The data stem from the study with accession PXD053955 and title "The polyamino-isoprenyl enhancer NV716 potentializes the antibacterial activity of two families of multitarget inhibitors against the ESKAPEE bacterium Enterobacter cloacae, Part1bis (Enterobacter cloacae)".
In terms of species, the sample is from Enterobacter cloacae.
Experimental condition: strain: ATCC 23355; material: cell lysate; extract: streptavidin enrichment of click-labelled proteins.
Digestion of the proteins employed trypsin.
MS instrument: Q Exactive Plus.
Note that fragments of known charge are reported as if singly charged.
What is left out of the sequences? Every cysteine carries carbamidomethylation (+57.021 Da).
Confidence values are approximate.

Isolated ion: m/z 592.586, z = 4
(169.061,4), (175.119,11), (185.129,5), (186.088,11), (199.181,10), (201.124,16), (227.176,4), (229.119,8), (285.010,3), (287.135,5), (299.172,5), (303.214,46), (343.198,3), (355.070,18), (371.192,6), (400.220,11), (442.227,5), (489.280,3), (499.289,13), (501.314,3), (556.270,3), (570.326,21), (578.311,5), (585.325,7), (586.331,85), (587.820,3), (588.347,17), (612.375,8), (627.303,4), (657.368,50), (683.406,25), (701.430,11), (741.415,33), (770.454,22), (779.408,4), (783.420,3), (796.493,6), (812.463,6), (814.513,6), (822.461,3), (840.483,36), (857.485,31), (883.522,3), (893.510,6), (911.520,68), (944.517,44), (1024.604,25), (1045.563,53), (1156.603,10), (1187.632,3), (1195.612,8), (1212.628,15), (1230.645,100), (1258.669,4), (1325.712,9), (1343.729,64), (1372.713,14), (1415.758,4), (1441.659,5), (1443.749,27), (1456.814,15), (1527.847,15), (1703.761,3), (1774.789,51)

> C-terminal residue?
That is arginine (R).

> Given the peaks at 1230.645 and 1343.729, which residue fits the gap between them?
Gap: 113.084 | Match: leucine or isoleucine (L/I) | Residue mass: 113.084

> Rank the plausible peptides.
- DIIKDVGVAIIGQTSSLAPADKR | 99%

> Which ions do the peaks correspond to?
175.119 [y1 +R], 303.214 [y2 +K], 489.280 [y4 +AD], 586.331 [y5 +P], 657.368 [y6 +A], 770.454 [y7 +L], 857.485 [y8 +S], 944.517 [y9 +S], 1045.563 [y10 +T], 1230.645 [y12 +GQ], 1343.729 [y13 +I], 1456.814 [y14 +I], 1527.847 [y15 +A], 229.119 [b2 +DI], 585.325 [b5 +IKD], 741.415 [b7 +VG], 840.483 [b8 +V], 911.520 [b9 +A], 1024.604 [b10 +I], 1156.603 [y11-NH3], 578.311 [y11-H2O 2+], 1212.628 [y12-H2O], 1325.712 [y13-H2O], 893.510 [b9-H2O], 201.124 [a2], 883.522 [a9], 185.129 [AI internal], 186.088 [GQ internal], 199.181 [II-CO internal], 227.176 [II internal], 287.135 [GQT internal], 299.172 [IGQ internal], 343.198 [KDV internal], 371.192 [DVGV internal], 400.220 [KDVG internal]